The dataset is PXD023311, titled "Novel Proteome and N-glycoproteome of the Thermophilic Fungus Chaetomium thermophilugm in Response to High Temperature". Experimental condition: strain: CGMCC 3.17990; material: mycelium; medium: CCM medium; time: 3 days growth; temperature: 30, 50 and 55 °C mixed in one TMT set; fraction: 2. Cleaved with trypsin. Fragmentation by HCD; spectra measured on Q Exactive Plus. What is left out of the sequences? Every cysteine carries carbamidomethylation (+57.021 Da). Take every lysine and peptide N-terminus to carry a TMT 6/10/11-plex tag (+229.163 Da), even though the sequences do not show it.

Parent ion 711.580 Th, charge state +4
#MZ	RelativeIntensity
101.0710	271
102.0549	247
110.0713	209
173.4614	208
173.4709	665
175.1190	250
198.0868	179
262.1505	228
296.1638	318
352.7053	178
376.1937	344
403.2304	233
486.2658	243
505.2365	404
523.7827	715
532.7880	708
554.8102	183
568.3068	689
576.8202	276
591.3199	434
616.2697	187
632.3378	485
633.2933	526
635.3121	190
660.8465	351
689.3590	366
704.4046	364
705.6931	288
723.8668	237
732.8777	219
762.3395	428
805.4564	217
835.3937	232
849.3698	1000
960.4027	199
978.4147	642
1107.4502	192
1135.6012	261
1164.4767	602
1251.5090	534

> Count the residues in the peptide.
A total of 25 residues.

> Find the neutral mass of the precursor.
M = (m/z − 1.00728) × 4 = 2842.291 Da.

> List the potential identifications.
  HSHITTTGAQGGSQSGEESEQENSR 99%

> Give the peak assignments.
imm. Q 101.07, imm. E 102.05, imm. H 110.07, y1 175.12, y2 262.15, b3^2 296.16, b4^2 352.71, y3 376.19, b5^2 403.23, y4 505.24, b8-H2O^2 523.78, b8^2 532.79, b9^2 568.31, b3 591.32, y5-NH3 616.27, b10^2 632.34, y5 633.29, b11^2 660.85, b12^2 689.36, b4 704.40, b13-H2O^2 723.87, b13^2 732.88, y6 762.34, b5 805.46, y7 849.37, y8-H2O 960.40, y8 978.41, y9 1107.45, b9 1135.60, y10 1164.48, y11 1251.51